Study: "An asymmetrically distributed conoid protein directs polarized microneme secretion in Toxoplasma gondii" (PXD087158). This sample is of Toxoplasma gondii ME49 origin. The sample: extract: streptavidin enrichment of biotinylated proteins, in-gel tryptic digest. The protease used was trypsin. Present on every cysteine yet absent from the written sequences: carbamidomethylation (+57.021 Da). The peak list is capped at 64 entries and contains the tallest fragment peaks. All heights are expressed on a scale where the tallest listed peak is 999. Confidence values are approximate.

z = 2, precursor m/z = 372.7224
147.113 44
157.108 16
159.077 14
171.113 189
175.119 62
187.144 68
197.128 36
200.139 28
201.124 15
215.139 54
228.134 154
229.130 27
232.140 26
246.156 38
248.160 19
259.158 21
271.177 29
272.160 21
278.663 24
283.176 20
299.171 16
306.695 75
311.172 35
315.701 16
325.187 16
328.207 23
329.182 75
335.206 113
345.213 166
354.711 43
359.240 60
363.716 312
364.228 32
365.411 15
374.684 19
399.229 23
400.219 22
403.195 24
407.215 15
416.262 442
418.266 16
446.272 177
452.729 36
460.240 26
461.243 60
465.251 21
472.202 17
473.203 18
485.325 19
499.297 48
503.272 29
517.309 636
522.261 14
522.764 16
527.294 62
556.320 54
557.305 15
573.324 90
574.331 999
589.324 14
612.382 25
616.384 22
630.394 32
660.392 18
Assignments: y1+ = 175.119, y2+ = 246.156, y3+ = 359.240, y4+ = 416.262, y5+ = 517.309, y5++ = 259.158, y6+ = 630.394, y6++ = 315.701, b3+ = 228.134, b4+ = 329.182, y1-H2O+ = 157.108, y2-NH3+ = 229.130, y6-H2O+ = 612.382, y6-H2O++ = 306.695, y7-H2O++ = 335.206, b4-H2O+ = 311.172, a3+ = 200.139, prec-H2O++ = 363.716, int(TG) = 159.077, int(GL) = 171.113, int(LT-CO) = 187.144, int(LT-H2O) = 197.128, int(LT) = 215.139, int(GLT) = 272.160
Possible sequences:
#1 GGLTGLAR: 0.75
#2 AVGASLAR: 0.15
Observed mass: 743.430 Da